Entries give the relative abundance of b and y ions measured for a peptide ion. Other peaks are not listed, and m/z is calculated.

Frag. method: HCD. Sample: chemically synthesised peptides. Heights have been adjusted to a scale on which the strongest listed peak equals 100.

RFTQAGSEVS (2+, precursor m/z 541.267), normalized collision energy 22
106.050: 6% [y1]
205.118: 31% [y2]
304.177: 1% [b2]
331.174: 3% [b6(2+)]
334.161: 2% [y3]
374.690: 6% [b7(2+)]
405.224: 2% [b3]
421.193: 2% [y4]
439.212: 36% [b8(2+)]
478.214: 2% [y5]
488.746: 31% [b9(2+)]
533.283: 6% [b4]
549.251: 2% [y6]
604.320: 8% [b5]
661.342: 9% [b6]
748.374: 9% [b7]
877.416: 100% [b8]
976.485: 7% [b9]

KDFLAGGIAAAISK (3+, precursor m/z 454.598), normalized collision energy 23
147.113: 2% [y1]
234.145: 13% [y2]
244.129: 2% [b2]
245.155: 4% [y5(2+)]
280.674: 29% [y6(2+)]
288.163: 6% [b5(2+)]
316.674: 9% [b6(2+)]
337.216: 11% [y7(2+)]
345.184: 10% [b7(2+)]
347.229: 10% [y3]
365.727: 2% [y8(2+)]
391.198: 2% [b3]
394.237: 3% [y9(2+)]
401.727: 7% [b8(2+)]
418.266: 28% [y4]
437.245: 6% [b9(2+)]
472.764: 2% [b10(2+)]
489.303: 46% [y5]
504.282: 11% [b4]
560.340: 100% [y6]
575.319: 9% [b5]
632.340: 6% [b6]
673.424: 4% [y7]
689.362: 60% [b7]
730.446: 2% [y8]
787.467: 5% [y9]
802.446: 20% [b8]
873.483: 3% [b9]

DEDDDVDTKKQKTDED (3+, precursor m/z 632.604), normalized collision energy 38
134.045: 29% [y1]
245.077: 100% [b2]
360.104: 19% [b3]
475.131: 7% [b4]
546.780: 28% [y9(2+)]
604.294: 45% [y10(2+)]
607.257: 22% [y5]
653.828: 24% [y11(2+)]
711.341: 37% [y12(2+)]
735.316: 14% [y6]
759.850: 22% [b13(2+)]
768.855: 27% [y13(2+)]
817.363: 10% [b14(2+)]
826.368: 52% [y14(2+)]
863.411: 28% [y7]
991.505: 13% [y8]
1092.553: 15% [y9]
1207.580: 21% [y10]

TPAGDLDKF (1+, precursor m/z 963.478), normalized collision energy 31
199.108: 34% [b2]
270.145: 41% [b3]
294.181: 33% [y2]
327.166: 18% [b4]
442.193: 94% [b5]
522.292: 45% [y4]
555.277: 40% [b6]
670.304: 100% [b7]
694.341: 55% [y6]
765.378: 24% [y7]
798.399: 65% [b8]
862.430: 47% [y8]

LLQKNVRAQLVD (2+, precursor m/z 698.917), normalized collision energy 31
227.175: 38% [b2]
233.113: 15% [y2]
355.234: 29% [b3]
426.774: 3% [b7(2+)]
462.293: 3% [b8(2+)]
483.329: 5% [b4]
521.804: 16% [y9(2+)]
526.322: 64% [b9(2+)]
582.864: 100% [b10(2+)]
585.833: 43% [y10(2+)]
597.372: 9% [b5]
632.398: 93% [b11(2+)]
642.375: 38% [y11(2+)]
696.440: 8% [b6]
701.394: 27% [y6]
800.462: 21% [y7]
852.541: 7% [b7]
914.505: 78% [y8]
923.578: 5% [b8]
1042.600: 67% [y9]
1051.637: 16% [b9]
1164.721: 15% [b10]
1170.659: 35% [y10]
1283.743: 5% [y11]

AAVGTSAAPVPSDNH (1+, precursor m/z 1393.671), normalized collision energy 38
143.081: 2% [b2]
156.077: 34% [y1]
242.150: 2% [b3]
270.120: 27% [y2]
299.171: 4% [b4]
385.147: 13% [y3]
400.219: 4% [b5]
472.179: 16% [y4]
487.251: 4% [b6]
558.288: 4% [b7]
569.231: 100% [y5]
629.325: 2% [b8]
668.300: 5% [y6]
765.353: 8% [y7]
836.390: 3% [y8]

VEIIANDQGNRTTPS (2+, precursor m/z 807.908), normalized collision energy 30
203.103: 90% [y2]
229.118: 100% [b2]
304.150: 7% [y3]
342.202: 73% [b3]
455.286: 10% [b4]
526.324: 4% [b5]
561.299: 5% [y5]
637.310: 2% [y12(2+)]
675.342: 4% [y6]
732.363: 17% [y7]
755.393: 2% [b7]
860.422: 19% [y8]
975.449: 18% [y9]
1089.492: 42% [y10]
1160.529: 70% [y11]
1210.617: 4% [b11]
1273.613: 23% [y12]
1311.665: 4% [b12]
1386.697: 7% [y13]
1412.713: 26% [b13]

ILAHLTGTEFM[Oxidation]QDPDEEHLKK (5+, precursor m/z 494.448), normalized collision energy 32
147.113: 21% [y1]
227.175: 11% [b2]
275.208: 14% [y2]
332.510: 6% [y8(3+)]
388.292: 7% [y3]
392.222: 3% [y6(2+)]
435.271: 13% [b4]
449.735: 3% [y7(2+)]
462.550: 2% [y11(3+)]
468.761: 11% [b9(2+)]
498.261: 100% [y8(2+)]
525.351: 11% [y4]
542.295: 2% [b10(2+)]
548.355: 8% [b5]
555.775: 10% [y9(2+)]
619.804: 2% [y10(2+)]
649.403: 6% [b6]
654.393: 7% [y5]
693.322: 14% [y11(2+)]
706.425: 6% [b7]
783.436: 17% [y6]
807.472: 7% [b8]
898.463: 17% [y7]
936.515: 38% [b9]
995.516: 29% [y8]
1083.583: 2% [b10]
1110.543: 3% [y9]

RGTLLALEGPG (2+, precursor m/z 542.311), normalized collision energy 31
173.092: 100% [y2]
230.114: 60% [y3]
306.695: 3% [b6(2+)]
359.156: 6% [y4]
363.237: 3% [b7(2+)]
427.758: 2% [b8(2+)]
428.262: 3% [b4]
456.269: 1% [b9(2+)]
472.240: 3% [y5]
541.346: 10% [b5]
543.277: 1% [y6]
612.383: 25% [b6]
725.467: 26% [b7]
854.509: 49% [b8]
911.531: 53% [b9]

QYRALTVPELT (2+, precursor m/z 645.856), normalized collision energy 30
120.066: 13% [y1]
233.150: 19% [y2]
362.192: 1% [y3]
416.737: 4% [b7(2+)]
448.230: 2% [b3]
459.245: 42% [y4]
465.264: 5% [b8(2+)]
529.785: 4% [b9(2+)]
558.313: 2% [y5]
586.327: 1% [b10(2+)]
632.352: 4% [b5]
733.399: 14% [b6]
832.468: 100% [b7]
1058.563: 50% [b9]
1171.647: 2% [b10]

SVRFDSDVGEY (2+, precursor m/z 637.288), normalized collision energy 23
182.081: 84% [y1]
187.108: 2% [b2]
311.124: 6% [y2]
343.209: 5% [b3]
368.145: 17% [y3]
404.185: 4% [b7(2+)]
453.719: 10% [b8(2+)]
467.214: 5% [y4]
482.230: 16% [b9(2+)]
546.751: 47% [b10(2+)]
605.304: 7% [b5]
692.336: 4% [b6]
807.363: 37% [b7]
906.432: 90% [b8]
963.453: 51% [b9]
1087.469: 3% [y9]
1092.496: 100% [b10]

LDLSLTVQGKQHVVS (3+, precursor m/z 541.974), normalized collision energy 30
106.050: 9% [y1]
205.118: 18% [y2]
229.118: 100% [b2]
285.156: 2% [y5(2+)]
304.187: 2% [y3]
342.202: 13% [b3]
377.714: 2% [y7(2+)]
429.234: 8% [b4]
441.246: 10% [y4]
441.743: 9% [y8(2+)]
491.277: 13% [y9(2+)]
541.801: 35% [y10(2+)]
598.343: 27% [y11(2+)]
641.859: 60% [y12(2+)]
643.366: 2% [b6]
660.867: 7% [b12(2+)]
697.399: 6% [y6]
698.401: 57% [y13(2+)]
710.401: 2% [b13(2+)]
754.421: 33% [y7]
755.915: 49% [y14(2+)]
882.479: 20% [y8]
981.548: 13% [y9]
1082.595: 10% [y10]